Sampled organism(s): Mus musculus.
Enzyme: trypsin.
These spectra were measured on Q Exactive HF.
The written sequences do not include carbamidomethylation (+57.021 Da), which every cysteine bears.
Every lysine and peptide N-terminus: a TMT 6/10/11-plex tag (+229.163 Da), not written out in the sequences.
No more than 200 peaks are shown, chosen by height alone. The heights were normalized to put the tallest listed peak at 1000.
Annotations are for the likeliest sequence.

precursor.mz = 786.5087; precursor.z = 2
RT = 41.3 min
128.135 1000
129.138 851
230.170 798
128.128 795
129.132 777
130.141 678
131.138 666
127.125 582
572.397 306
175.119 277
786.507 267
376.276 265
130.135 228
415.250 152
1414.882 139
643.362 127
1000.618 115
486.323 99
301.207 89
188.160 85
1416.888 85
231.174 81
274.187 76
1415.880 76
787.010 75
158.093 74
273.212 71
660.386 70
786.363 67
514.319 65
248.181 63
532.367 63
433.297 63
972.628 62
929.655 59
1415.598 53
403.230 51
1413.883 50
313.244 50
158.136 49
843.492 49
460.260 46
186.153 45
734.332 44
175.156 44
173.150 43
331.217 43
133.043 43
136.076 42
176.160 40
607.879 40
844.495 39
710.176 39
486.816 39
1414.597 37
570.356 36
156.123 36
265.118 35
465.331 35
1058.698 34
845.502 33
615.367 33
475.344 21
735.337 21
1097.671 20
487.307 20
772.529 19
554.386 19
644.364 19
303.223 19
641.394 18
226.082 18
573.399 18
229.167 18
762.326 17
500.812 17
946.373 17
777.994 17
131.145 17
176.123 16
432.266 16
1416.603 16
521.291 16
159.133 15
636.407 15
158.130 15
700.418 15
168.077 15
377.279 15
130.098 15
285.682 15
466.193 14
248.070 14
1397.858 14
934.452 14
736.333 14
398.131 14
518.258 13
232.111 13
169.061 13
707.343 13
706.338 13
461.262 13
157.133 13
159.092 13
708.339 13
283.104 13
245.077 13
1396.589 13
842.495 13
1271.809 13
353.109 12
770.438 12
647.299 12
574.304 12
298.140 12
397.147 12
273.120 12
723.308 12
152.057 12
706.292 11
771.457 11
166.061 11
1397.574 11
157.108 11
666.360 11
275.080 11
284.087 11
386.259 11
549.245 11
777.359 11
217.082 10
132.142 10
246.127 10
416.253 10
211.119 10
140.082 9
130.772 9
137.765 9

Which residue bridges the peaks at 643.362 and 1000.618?
With a residue mass of 357.258, lysine (K) with a TMT 6/10/11-plex tag matches the gap of 357.256.

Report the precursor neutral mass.
The m/z less the proton mass (1.00728), all multiplied by 2, is 1571.003 Da.

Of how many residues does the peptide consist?
It contains 8 residues.

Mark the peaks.
127.125 reporter ion
128.128 reporter ion
128.135 reporter ion
129.132 reporter ion
129.138 reporter ion
130.135 reporter ion
130.141 reporter ion
131.138 reporter ion
131.145 reporter ion
132.142 reporter ion isotope
230.170 intact tag
231.174 intact tag isotope
273.212 a1
301.207 b1
376.276 y1
377.279 y1 isotope
415.250 b2
416.253 b2 isotope
465.331 y4 2+
475.344 y2
486.323 a3
500.812 b5 2+
514.319 b3
554.386 y3-H2O
572.397 y3
573.399 y3 isotope
615.367 a4
636.407 y7 2+
643.362 b4
644.364 b4 isotope
700.418 int. NVEK
777.994 prec-NH3 2+
786.507 prec 2+
787.010 prec 2+ isotope
929.655 y4
972.628 a5
1000.618 b5
1058.698 y5
1097.671 b6
1271.809 y7

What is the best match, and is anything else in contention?
ANVEKPVK (confident)
Another precursor seems to contribute: TENCLSSCVDR/2 at m/z 785.36, with y1 175.119, b2 460.260, y4 549.245, b3 574.304, y6 723.308, b4 734.332, b6 934.452